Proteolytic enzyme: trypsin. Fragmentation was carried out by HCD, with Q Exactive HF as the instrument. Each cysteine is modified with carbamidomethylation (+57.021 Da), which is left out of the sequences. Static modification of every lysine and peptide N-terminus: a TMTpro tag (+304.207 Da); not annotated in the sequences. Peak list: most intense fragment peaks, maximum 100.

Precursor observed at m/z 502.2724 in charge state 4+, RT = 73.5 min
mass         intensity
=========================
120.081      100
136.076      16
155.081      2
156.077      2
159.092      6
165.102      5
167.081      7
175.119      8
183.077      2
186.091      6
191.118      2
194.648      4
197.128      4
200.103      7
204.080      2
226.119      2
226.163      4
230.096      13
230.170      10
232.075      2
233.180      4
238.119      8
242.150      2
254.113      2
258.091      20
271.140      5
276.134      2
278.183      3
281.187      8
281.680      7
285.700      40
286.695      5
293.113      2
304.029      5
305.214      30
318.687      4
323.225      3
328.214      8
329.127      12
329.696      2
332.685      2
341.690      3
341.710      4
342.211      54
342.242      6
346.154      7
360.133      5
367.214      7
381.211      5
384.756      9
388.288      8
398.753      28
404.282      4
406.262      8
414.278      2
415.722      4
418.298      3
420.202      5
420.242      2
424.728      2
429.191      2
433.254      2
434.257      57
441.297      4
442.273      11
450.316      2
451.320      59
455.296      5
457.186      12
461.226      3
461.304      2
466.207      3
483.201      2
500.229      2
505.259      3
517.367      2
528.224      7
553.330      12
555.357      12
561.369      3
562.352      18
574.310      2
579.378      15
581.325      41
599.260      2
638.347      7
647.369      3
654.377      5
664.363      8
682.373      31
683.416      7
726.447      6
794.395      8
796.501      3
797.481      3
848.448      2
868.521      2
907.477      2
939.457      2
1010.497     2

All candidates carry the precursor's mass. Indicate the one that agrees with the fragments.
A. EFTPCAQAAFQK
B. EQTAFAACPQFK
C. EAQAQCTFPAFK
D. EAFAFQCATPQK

A, which is EFTPCAQAAFQK. Matching b and y ions: 11 for A, 4 for B, 3 for C and 4 for D.

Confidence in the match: 99%
Peak assignments: y1 (451.32) | y1++ (226.16) | y2 (579.38) | y3 (726.45) | y4 (797.48) | y5 (868.52) | b1 (434.26) | b2 (581.33) | b3 (682.37) | b5 (939.46) | b6 (1010.50) | y2-H2O (561.37) | y2-NH3 (562.35) | y2-NH3++ (281.68) | b3-H2O (664.36) | a1 (406.26) | a2 (553.33) | a3 (654.38) | int(AQ) (200.10) | int(CA-CO) (204.08) | int(PC-CO) (230.10) | int(CA) (232.08) | int(PC) (258.09) | int(AQA) (271.14) | int(FQ) (276.13) | int(PCA) (329.13) | int(CAQ) (360.13) | int(PCAQ) (457.19) | int(PCAQA) (528.22) | int(PCAQAA) (599.26) | imm F (120.08) | intact tag (305.21)